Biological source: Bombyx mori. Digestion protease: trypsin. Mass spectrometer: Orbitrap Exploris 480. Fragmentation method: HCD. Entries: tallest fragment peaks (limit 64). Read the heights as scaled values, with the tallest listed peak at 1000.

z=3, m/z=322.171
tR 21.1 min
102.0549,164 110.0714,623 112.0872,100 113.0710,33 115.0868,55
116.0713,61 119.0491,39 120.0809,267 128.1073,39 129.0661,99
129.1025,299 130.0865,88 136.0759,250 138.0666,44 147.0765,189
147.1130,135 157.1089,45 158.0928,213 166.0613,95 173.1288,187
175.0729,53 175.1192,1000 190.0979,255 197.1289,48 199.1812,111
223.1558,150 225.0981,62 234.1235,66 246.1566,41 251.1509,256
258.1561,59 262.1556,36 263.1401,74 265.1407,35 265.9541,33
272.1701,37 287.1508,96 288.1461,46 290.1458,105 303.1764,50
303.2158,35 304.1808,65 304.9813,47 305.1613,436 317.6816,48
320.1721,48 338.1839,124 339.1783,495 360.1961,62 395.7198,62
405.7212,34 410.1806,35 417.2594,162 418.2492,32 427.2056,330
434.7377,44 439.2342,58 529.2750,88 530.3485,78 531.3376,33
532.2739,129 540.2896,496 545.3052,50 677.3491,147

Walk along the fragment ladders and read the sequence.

The precursor at m/z 322.171 with charge 3+ has a neutral mass of 963.491 Da.

The y-ion series, read from the C-terminus, with a start of 19.018 (water plus a proton):
y1 175.1192: +156.1014 = R
y2 290.1458: +115.0266 = D
y3 427.2056: +137.0598 = H
y4 540.2896: +113.0840 = L/I
y5 677.3491: +137.0595 = H
Going from the last y ion to the whole peptide (MH+): 287.15 = a gap that could be M + R

Sequence with mass gaps: [287.15 Da]HLHDR. L = Leu or Ile.

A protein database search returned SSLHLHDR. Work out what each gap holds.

Gap 287.15 -> SSL (287.148)
The whole peptide comes to 963.489 Da, against 963.491 measured.

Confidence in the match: secure, 99%
Labelled peaks:
y1: 175.1192
y2: 290.1458
y3: 427.2056
y4: 540.2896
y5: 677.3491
y5²⁺: 339.1783
y6²⁺: 395.7198
y7²⁺: 439.2342
b2: 175.0729
b6²⁺: 338.1839
y1-H2O: 157.1089
y1-NH3: 158.0928
y3-NH3: 410.1806
a2: 147.0765
int. LH-CO: 223.1558
int. LH: 251.1509
imm. H: 110.0714
imm. R-NH3: 112.0872